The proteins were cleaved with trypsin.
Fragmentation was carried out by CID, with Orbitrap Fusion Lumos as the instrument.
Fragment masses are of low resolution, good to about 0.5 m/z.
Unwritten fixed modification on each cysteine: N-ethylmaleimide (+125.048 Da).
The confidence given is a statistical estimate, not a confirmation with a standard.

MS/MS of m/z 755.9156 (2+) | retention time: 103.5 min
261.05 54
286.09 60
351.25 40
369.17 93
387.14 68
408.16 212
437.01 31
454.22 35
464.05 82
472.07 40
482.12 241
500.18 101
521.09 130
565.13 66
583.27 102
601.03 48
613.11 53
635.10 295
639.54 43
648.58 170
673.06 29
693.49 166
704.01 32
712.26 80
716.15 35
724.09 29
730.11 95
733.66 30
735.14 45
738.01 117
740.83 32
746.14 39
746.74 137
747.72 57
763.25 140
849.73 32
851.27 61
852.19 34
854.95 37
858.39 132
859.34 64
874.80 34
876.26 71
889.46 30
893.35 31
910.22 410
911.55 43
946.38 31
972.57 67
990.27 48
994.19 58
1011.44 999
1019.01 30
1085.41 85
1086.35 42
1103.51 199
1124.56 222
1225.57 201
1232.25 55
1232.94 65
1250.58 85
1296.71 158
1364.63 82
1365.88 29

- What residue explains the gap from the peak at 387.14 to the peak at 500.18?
  Between the peaks lies a gap of 113.04, matching leucine or isoleucine (L/I), for which the residue mass is 113.08.

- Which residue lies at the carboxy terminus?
  The residue is lysine (K).

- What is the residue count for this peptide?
  13 residues.

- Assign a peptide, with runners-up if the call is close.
  TLATITFQNLFNK (confidence 99%)

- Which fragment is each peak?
  261.05 → y2+
408.16 → y3+
521.09 → y4+
635.10 → y5+
763.25 → y6+
910.22 → y7+
1011.44 → y8+
1124.56 → y9+
1225.57 → y10+
1296.71 → y11+
286.09 → b3+
387.14 → b4+
500.18 → b5+
876.26 → b8+
1103.51 → b10+
1250.58 → b11+
1364.63 → b12+
893.35 → y7-NH3+
369.17 → b4-H2O+
482.12 → b5-H2O+
583.27 → b6-H2O+
858.39 → b8-H2O+
972.57 → b9-H2O+
746.74 → p-H2O++

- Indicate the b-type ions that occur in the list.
  b3, b4, b5, b8, b10, b11 and b12.

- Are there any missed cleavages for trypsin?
  No site was missed.

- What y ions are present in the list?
  y2, y3, y4, y5, y6, y7, y8, y9, y10 and y11.